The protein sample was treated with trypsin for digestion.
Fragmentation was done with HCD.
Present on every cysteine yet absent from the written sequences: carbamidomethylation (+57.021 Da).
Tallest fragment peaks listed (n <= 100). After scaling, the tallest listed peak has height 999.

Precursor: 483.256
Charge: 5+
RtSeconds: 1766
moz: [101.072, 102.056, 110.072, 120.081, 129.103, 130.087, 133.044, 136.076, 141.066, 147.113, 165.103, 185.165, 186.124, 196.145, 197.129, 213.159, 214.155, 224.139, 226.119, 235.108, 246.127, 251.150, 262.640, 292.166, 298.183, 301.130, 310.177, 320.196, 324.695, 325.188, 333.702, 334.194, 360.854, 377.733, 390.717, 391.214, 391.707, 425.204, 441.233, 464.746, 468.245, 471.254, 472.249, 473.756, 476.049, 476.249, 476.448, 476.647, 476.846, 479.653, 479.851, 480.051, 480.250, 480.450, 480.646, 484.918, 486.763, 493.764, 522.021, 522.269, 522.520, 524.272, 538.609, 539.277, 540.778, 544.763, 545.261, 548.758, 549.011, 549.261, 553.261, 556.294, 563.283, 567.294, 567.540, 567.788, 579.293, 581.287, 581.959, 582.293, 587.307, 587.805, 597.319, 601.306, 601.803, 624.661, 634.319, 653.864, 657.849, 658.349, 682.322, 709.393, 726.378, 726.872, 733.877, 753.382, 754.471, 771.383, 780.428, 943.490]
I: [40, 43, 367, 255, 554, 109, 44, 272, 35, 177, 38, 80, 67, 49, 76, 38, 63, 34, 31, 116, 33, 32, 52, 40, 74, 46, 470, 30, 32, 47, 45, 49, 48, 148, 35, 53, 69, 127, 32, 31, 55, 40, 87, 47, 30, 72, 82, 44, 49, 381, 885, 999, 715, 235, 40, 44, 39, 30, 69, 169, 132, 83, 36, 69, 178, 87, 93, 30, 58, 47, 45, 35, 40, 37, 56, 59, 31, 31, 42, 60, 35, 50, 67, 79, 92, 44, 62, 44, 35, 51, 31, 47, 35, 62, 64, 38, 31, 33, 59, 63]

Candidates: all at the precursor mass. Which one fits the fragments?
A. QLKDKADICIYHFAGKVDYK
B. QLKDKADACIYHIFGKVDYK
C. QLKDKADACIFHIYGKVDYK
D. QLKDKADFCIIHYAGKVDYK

D; QLKDKADFCIIHYAGKVDYK. Matched b and y fragment ions: 9 for A, 7 for B, 7 for C and 17 for D.

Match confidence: 99%
Labelled peaks: precursor-NH3(5+)+i (480.051), precursor-NH3(5+) (479.851), precursor-NH3(5+)+2i (480.250), y1-H2O (129.103), y2 (310.177), precursor-H2O(5+) (479.653), Imm-H (110.072), Imm-Y (136.076), Imm-F (120.081), precursor-NH3(5+)+3i (480.450), y9(2+) (540.778), y1 (147.113), y3 (425.204), int(YA) (235.108), y1-NH3 (130.087), b9-NH3(2+) (545.261), b10-NH3(2+) (601.803), y8(2+) (472.249), b9-H2O(2+) (544.763), y4 (524.272), b10-H2O(2+) (601.306), b5-H2O(2+) (298.183), b7-NH3(2+) (391.707), int(GK) (186.124), y10(2+) (597.319), y12(2+) (733.877), y8 (943.490), a2 (214.155), b12-NH3(2+) (726.872), y7 (780.428), b4-NH3 (468.245), b7-H2O(2+) (391.214), y4(2+) (262.640), b11-H2O(2+)+i (658.349), b6-NH3(2+) (334.194), y9(3+) (360.854), y6 (709.393), b8(2+) (473.756), int(HY) (301.130), b6-H2O(2+) (333.702), y11(2+) (653.864), Imm-C(cam) (133.044), y2-H2O (292.166), a1 (101.072), y13(3+) (538.609), b11-H2O(2+) (657.849), b12-H2O(2+) (726.378), y7(2+) (390.717), b2-H2O (224.139), int(IH) (251.150), b8-H2O(2+) (464.746)